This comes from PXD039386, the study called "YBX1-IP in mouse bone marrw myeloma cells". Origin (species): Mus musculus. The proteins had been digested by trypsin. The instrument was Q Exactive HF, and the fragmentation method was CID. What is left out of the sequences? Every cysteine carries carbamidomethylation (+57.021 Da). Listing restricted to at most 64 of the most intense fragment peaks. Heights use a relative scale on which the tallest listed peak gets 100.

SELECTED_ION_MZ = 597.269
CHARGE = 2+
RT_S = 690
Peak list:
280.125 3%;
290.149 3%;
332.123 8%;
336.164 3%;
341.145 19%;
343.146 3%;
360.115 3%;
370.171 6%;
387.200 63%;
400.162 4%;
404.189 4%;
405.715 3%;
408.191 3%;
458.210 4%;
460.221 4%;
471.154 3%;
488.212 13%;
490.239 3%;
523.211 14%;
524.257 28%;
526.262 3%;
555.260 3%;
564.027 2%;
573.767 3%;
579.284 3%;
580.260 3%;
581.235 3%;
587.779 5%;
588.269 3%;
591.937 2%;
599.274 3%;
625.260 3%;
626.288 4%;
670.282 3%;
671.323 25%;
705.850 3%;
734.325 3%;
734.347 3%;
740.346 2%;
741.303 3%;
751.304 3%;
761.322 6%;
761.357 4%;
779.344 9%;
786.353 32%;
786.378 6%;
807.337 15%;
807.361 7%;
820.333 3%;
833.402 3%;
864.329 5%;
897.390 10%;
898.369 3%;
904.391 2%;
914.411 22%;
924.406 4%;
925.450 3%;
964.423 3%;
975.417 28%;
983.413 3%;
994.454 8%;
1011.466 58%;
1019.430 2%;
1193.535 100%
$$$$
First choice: (pyro)-EAPQDFHPDR, 75%
Annotated peaks: b(3) at 280.125 | y(2) at 290.149 | y(5)++ at 336.164 | int. PQD at 341.145 | y(3)-NH3 at 370.171 | y(3) at 387.200 | int. DFH at 400.162 | b(4) at 408.191 | int. PQDF at 488.212 | b(5) at 523.211 | y(4) at 524.257 | parent-H2O++ at 588.269 | b(6) at 670.282 | y(5) at 671.323 | a(7) at 779.344 | y(6) at 786.353 | b(7) at 807.337 | y(7)-NH3 at 897.390 | b(8) at 904.391 | y(7) at 914.411 | y(8)-NH3 at 994.454 | y(8) at 1011.466 | b(9) at 1019.430 | parent at 1193.535